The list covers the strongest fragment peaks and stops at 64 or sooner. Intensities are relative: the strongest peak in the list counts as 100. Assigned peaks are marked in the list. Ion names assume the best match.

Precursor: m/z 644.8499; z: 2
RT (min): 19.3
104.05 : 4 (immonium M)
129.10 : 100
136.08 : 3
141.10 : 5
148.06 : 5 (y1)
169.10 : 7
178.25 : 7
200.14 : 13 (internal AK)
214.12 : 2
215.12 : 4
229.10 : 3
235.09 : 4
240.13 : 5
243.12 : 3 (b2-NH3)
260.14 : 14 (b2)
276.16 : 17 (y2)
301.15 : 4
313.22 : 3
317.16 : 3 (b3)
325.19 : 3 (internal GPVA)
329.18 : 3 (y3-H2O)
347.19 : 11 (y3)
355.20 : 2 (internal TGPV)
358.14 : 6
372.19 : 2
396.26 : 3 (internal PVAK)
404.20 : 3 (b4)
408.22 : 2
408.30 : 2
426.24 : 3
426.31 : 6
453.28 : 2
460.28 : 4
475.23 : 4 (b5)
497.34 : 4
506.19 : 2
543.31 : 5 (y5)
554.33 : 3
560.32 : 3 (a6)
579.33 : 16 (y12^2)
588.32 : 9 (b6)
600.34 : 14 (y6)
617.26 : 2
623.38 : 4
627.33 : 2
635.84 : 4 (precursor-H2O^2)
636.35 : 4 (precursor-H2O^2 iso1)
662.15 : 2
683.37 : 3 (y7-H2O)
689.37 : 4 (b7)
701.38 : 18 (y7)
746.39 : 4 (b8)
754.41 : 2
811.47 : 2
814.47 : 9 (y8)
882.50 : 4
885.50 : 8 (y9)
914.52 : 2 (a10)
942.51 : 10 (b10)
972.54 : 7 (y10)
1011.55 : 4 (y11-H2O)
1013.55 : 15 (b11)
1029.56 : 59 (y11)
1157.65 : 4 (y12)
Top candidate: MKGSAITGPVAKE, confident
Modifications: none | Calculated mass: 1287.6857 Da | Intensity explained: 59% | Bonds covered: 11 of 12 | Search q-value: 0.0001 | Protein match: Large ribosomal subunit protein uL14 (RPL23, P62829) | Protein positions: 112-124 | Taxon: Homo sapiens | Order not shown by the fragments: P9-V10

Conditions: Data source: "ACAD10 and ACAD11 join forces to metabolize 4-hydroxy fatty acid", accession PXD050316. The sample comes from Homo sapiens. Conditions of this sample: material: cell lysate affinity pull-down; extract: anti-HA pull-down. The proteins were cleaved with Glu-C. Spectra were acquired by HCD fragmentation; the instrument was Orbitrap Fusion Lumos.